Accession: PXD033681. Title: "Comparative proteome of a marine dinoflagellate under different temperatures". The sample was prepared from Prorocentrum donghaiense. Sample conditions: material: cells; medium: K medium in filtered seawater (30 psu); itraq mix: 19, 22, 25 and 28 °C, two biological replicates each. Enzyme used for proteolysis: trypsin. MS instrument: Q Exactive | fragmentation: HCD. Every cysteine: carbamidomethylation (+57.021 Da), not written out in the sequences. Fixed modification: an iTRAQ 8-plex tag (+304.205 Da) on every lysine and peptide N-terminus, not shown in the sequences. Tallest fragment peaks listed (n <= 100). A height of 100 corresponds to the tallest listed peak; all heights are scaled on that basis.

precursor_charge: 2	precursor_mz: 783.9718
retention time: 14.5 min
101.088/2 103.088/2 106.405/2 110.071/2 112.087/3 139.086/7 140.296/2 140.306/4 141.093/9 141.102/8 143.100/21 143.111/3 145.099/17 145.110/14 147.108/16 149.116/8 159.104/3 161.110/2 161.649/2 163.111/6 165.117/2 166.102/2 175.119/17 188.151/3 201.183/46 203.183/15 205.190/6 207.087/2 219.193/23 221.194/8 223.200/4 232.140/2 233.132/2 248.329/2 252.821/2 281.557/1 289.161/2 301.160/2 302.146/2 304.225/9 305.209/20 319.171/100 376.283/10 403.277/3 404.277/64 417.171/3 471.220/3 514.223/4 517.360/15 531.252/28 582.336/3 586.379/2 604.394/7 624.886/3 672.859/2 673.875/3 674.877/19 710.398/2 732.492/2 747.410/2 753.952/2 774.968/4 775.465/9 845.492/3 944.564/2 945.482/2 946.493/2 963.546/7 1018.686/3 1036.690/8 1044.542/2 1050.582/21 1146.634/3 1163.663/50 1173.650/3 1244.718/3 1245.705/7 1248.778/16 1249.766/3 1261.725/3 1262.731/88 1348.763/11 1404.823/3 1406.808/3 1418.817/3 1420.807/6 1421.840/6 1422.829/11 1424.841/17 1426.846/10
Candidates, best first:
1. VLSKPDSGR	near certain
Mods: only the fixed ones
Molecular formula: C54[13C]14H119N19[15N]2O20
Theoretical neutral mass: 1565.9351 Da
Mass error: -3.8 ppm
Intensity explained: 46%
Bonds covered: 7 of 8
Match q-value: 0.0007
Precursor neutral mass: 1565.929 Da
Residues whose order the peaks leave open: P5-D6
Ions assigned: R-NH3 immonium (112.087), y1 (175.119), y2 (232.140), y3-H2O (301.160), y3-NH3 (302.146), tag ion (305.209), y3 (319.171), a1 (376.283), b1 (404.277), y4-NH3 (417.171), y5-NH3 (514.223), b2 (517.360), y5 (531.252), y8++ (582.336), b3-H2O (586.379), b3 (604.394), b6++ (624.886), prec-H2O++ (774.968), prec-NH3++ (775.465), y6 (963.546), b4-H2O (1018.686), b4 (1036.690), y7 (1050.582), y8-NH3 (1146.634), y8 (1163.663), b6 (1248.778)